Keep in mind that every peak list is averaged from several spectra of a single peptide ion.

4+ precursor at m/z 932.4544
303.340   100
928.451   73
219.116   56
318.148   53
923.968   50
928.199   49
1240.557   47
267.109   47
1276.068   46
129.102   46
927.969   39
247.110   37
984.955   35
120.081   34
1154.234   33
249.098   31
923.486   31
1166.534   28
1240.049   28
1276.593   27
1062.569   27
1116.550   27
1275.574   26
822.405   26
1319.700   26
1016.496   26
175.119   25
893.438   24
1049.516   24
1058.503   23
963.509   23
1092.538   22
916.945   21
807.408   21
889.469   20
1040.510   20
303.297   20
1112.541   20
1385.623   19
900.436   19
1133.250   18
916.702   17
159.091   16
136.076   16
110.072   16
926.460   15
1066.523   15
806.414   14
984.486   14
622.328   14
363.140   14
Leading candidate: EHNAEVTGFIRFEVGEGIEKVETDFAAEVAAM(ox)SK [fairly high, 90%]
Modifications: oxidation on M32 | Formula: C163H252N42O56S | Matched intensity: 41% | Protein's organism: Escherichia coli | Order not shown by the fragments: E1-H2, N3-V6, T7-V14, G15-G17, I18-V21, E22-D24, A27-E28, V29-A30, A31-K34
Peaks accounted for:
mz,ion
110.072,imm. H
120.081,imm. F
129.102,y1-H2O
249.098,b2-H2O
267.109,b2
363.140,b3-H2O
622.328,y6
806.414,b14-H2O++
822.405,y8
893.438,y9
927.969,y17++
928.199,precursor-NH3++++
928.451,b17-NH3++
984.486,b18-H2O++
984.955,b18-NH3++
1016.496,y28+++
1040.510,y10
1049.516,y20++
1092.538,b30+++
1154.234,y32+++
1385.623,y13

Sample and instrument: This sample is of Escherichia coli origin. Precursors were fragmented using HCD.